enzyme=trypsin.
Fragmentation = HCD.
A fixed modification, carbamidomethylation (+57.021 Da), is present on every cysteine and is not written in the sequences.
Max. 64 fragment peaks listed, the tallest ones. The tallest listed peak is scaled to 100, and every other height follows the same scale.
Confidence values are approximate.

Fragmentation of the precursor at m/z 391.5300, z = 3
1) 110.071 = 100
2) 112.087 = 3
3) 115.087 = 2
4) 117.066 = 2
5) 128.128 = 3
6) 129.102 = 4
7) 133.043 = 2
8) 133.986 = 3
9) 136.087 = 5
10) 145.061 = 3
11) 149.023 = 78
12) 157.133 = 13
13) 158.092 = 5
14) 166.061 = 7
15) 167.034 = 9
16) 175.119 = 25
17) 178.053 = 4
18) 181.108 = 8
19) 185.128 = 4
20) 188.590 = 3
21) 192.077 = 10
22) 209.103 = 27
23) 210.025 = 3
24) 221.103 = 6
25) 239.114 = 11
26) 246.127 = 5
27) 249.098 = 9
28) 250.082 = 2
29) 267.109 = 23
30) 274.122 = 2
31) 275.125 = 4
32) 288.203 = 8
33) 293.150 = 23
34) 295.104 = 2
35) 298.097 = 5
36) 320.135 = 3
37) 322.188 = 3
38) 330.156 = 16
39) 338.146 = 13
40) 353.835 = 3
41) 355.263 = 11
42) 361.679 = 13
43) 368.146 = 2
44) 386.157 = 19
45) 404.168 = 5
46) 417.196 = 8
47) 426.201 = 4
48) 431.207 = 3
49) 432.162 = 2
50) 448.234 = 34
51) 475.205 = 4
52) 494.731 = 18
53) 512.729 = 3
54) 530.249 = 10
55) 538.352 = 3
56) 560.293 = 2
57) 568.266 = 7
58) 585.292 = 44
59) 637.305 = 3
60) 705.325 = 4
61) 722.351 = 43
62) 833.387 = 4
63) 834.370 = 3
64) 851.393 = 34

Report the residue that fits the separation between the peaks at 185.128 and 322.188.
The distance between the peaks is 137.060, which fits the residue mass of histidine (H), 137.059.

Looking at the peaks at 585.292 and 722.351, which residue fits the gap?
gap=137.059; residue=histidine (H); residue mass=137.059

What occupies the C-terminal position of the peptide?
The residue is arginine (R).

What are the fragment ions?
{"175.119": "y1", "288.203": "y2", "448.234": "y3", "585.292": "y4", "293.150": "y4^2+", "722.351": "y5", "361.679": "y5^2+", "851.393": "y6", "426.201": "y6^2+", "494.731": "y7^2+", "330.156": "y7^3+", "530.249": "y8^2+", "353.835": "y8^3+", "185.128": "b2", "322.188": "b3", "158.092": "y1-17", "431.207": "y3-17", "568.266": "y4-17", "705.325": "y5-17", "833.387": "y6-18", "834.370": "y6-17", "417.196": "y6-18^2+", "157.133": "a2", "181.108": "int. AH-28", "209.103": "int. AH", "239.114": "int. HE-28", "246.127": "int. CL-28", "249.098": "int. HE-18", "267.109": "int. HE", "274.122": "int. CL", "275.125": "int. HH", "298.097": "int. HC", "320.135": "int. AHE-18", "338.146": "int. AHE", "386.157": "int. HEH-18", "404.168": "int. HEH", "475.205": "int. AHEH", "110.071": "H immonium", "112.087": "R-17 immonium", "133.043": "C(cam) immonium"}

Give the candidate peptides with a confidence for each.
LAHEHHCLR
ID confidence: 0.99
Other candidates: nothing close